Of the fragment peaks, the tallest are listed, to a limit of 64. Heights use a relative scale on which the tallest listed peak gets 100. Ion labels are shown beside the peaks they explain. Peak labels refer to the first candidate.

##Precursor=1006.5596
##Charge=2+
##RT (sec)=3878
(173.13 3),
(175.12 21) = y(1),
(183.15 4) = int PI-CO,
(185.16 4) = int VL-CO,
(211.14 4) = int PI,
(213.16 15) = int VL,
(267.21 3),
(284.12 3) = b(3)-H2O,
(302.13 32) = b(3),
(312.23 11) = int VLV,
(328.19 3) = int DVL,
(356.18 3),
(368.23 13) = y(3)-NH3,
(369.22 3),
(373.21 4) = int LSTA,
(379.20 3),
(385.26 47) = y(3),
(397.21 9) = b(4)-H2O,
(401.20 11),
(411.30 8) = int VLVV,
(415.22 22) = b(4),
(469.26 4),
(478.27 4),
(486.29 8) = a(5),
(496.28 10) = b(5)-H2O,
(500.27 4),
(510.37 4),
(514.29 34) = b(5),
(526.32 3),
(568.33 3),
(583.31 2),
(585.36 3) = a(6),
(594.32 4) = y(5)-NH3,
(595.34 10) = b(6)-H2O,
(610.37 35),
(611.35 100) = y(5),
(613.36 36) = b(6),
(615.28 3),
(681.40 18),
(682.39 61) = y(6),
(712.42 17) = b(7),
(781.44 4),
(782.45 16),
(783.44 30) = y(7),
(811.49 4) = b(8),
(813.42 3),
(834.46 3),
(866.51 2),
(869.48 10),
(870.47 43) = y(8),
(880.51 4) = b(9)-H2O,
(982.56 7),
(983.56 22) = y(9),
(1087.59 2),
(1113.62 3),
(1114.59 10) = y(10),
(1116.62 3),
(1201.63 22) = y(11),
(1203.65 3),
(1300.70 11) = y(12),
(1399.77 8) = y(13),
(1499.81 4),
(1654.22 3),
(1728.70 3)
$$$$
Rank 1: SDVLVVVVSMLSTAPQ[Deamidated]PIR
Estimated probability: 0.99
Chemical formula: C89H154N22O28S
Calculated mass: 2011.1024 Da
Share of listed intensity explained: 79%

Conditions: Sample: Homo sapiens. Digestion of the proteins employed trypsin. Fragmentation | HCD.